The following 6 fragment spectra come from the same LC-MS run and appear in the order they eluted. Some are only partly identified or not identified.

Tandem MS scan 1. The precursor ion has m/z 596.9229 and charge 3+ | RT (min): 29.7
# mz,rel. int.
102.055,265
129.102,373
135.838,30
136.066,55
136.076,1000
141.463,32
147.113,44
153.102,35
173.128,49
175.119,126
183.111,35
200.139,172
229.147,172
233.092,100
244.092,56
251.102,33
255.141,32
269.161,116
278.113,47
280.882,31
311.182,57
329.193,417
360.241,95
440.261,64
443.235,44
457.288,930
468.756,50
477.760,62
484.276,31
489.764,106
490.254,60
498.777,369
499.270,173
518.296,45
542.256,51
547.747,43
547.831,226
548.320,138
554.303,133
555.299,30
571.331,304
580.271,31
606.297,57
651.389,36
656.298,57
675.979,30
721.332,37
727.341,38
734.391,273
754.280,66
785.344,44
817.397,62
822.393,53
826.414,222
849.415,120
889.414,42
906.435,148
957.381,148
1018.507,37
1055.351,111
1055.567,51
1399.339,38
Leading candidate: KAS[+79.9663]GSENEGDYNPGRK
Probability correct: 0.75
Runners-up: KASGS[+79.9663]ENEGDYNPGRK, probability 0.25
These differ only in where the modification sits.
Explained peaks (top candidate): y1 = 147.113, y3 = 360.241, y4 = 457.288, y4++ = 229.147, y5 = 571.331, y6 = 734.391, y7 = 849.415, y8 = 906.435, b2 = 200.139, b7 = 754.280, b10 = 1055.351, y1-H2O = 129.102, y4-NH3 = 440.261, y5-NH3 = 554.303, y8-NH3 = 889.414, b2-NH3 = 183.111, b3-H3PO4 = 269.161, b6-H3PO4 = 542.256, b7-H3PO4 = 656.298, b8-H3PO4 = 785.344, b10-H3PO4 = 957.381, internal-EN = 244.092, internal-YN = 278.113, internal-PGR = 311.182, imm. E = 102.055, imm. Y = 136.076

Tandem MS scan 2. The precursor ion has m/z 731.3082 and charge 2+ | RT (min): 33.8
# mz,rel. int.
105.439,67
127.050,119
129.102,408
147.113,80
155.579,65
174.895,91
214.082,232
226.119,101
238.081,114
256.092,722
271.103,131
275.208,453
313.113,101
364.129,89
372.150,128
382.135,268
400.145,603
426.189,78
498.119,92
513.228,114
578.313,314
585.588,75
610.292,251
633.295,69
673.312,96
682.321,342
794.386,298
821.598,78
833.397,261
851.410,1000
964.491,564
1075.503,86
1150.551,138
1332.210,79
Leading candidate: SGS[+79.9663]GEIGSETSDKK
Probability correct: 0.95
Runners-up: nothing close
Modifications: phosphorylation on S3; Elemental formula: C54H93N16O29P; Explained intensity: 70%; Backbone bonds with an ion: 7 of 13
Explained peaks: y1 = 147.113, y2 = 275.208, y5 = 578.313, y7 = 794.386, y8 = 851.410, y9 = 964.491, y11 = 1150.551, b5 = 498.119, y1-H2O = 129.102, y8-H2O = 833.397, y12-H3PO4++ = 610.292, b2-H2O = 127.050, b3-H3PO4 = 214.082, b4-H3PO4 = 271.103, b5-H3PO4 = 400.145, b6-H3PO4 = 513.228, precursor-H3PO4++ = 682.321

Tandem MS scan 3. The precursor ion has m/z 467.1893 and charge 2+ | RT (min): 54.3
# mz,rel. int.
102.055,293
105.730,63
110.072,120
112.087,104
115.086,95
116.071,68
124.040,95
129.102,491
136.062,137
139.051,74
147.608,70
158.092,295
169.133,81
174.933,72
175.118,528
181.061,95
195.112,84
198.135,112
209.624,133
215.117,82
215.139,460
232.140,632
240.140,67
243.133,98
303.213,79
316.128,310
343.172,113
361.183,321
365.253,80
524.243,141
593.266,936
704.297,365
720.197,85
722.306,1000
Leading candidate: IES[+79.9663]YEGR
Probability correct: 0.99
Runners-up: nothing close
Modifications: phosphorylation on S3; Elemental formula: C36H57N10O17P; Explained intensity: 63%; Backbone bonds with an ion: 5 of 6; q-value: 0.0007
Explained peaks: y1 = 175.118, y2 = 232.140, y3 = 361.183, y4 = 524.243, b2 = 243.133, y1-NH3 = 158.092, y3-H2O = 343.172, y5-H3PO4 = 593.266, y6-H3PO4 = 722.306, a2 = 215.139, imm. E = 102.055, imm. R-NH3 = 112.087

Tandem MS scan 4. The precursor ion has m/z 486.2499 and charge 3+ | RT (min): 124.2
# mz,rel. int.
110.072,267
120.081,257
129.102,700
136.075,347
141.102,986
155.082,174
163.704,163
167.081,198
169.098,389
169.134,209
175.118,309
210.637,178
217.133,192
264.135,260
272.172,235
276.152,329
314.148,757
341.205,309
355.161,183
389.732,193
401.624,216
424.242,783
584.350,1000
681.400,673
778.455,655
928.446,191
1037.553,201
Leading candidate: VPAPFS[+79.9663]PPPSKPR
Probability correct: 0.99
Runners-up: nothing close
Modifications: phosphorylation on S6; Elemental formula: C65H102N17O19P; Explained intensity: 58%; Backbone bonds with an ion: 5 of 12; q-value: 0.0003
Explained peaks: y1 = 175.118, y2 = 272.172, y5 = 584.350, y6 = 681.400, y6++ = 341.205, y7 = 778.455, y7++ = 389.732, y8-H3PO4++ = 424.242, a2 = 169.134, internal-PA-CO = 141.102, internal-PA = 169.098, imm. F = 120.081

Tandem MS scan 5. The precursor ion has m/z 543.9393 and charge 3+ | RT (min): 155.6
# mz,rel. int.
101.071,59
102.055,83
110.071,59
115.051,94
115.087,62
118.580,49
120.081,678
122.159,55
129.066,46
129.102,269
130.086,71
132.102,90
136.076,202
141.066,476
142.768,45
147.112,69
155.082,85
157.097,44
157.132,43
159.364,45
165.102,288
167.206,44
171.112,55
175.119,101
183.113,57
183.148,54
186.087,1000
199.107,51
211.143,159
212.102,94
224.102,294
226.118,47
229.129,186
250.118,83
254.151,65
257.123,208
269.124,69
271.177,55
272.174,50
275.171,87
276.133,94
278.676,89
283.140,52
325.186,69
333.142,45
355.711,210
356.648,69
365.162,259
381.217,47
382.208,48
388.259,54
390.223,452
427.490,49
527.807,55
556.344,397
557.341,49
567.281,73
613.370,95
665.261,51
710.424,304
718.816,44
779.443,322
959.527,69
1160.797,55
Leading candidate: GGAAGGALPTS[+79.9663]PGPALGAK
Probability correct: 0.95
Runners-up: nothing close
Modifications: phosphorylation on S11; Elemental formula: C67H113N20O25P; Explained intensity: 45%; Backbone bonds with an ion: 9 of 18
Explained peaks: y1 = 147.112, y3 = 275.171, y4 = 388.259, y6 = 556.344, y6++ = 278.676, y7 = 613.370, y8 = 710.424, y8++ = 355.711, b2 = 115.051, b3 = 186.087, b4 = 257.123, y1-H2O = 129.102, y1-NH3 = 130.086, y9-H3PO4 = 779.443, y9-H3PO4++ = 390.223, a4 = 229.129, internal-GPA = 226.118

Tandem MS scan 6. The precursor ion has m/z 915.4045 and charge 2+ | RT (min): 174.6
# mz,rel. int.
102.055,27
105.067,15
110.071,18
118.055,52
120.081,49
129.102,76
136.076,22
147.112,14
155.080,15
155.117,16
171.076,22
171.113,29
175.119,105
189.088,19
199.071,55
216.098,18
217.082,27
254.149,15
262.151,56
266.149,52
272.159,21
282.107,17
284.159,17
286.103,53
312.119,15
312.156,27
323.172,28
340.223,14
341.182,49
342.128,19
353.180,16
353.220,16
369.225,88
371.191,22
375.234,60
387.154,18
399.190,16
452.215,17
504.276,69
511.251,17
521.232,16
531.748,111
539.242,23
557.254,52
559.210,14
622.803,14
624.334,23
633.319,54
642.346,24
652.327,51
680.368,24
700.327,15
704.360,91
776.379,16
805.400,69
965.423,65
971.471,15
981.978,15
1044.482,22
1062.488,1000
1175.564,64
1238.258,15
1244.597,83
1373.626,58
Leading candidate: LGTSES[+79.9663]LPC[+57.0215]TAEELSR
Probability correct: 0.98
Runners-up: nothing close
Modifications: phosphorylation on S6 and carbamidomethylation on C9; Elemental formula: C71H121N20O32PS; Explained intensity: 69%; Backbone bonds with an ion: 12 of 15
Explained peaks: y1 = 175.119, y2 = 262.151, y3 = 375.234, y4 = 504.276, y5 = 633.319, y6 = 704.360, y7 = 805.400, y8 = 965.423, y9 = 1062.488, y9++ = 531.748, y10 = 1175.564, b2 = 171.113, b3 = 272.159, y9-H2O = 1044.482, y11-H3PO4 = 1244.597, y11-H3PO4++ = 622.803, y12-H3PO4 = 1373.626, b3-H2O = 254.149, b4-H2O = 341.182, b6-H3PO4 = 557.254, internal-TS-H2O = 171.076, internal-TS = 189.088, internal-SE-H2O = 199.071, internal-SE = 217.082, imm. E = 102.055

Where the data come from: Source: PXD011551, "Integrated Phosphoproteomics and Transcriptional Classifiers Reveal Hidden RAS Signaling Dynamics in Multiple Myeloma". Sample species: Homo sapiens. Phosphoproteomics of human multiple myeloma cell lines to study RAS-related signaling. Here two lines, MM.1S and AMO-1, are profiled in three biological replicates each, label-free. Sample details: health: multiple myeloma; strain: MM.1S; extract: phosphopeptide enrichment (Fe3+-IMAC). The digestion used trypsin. The spectra come from Q Exactive Plus, and fragmentation was by HCD.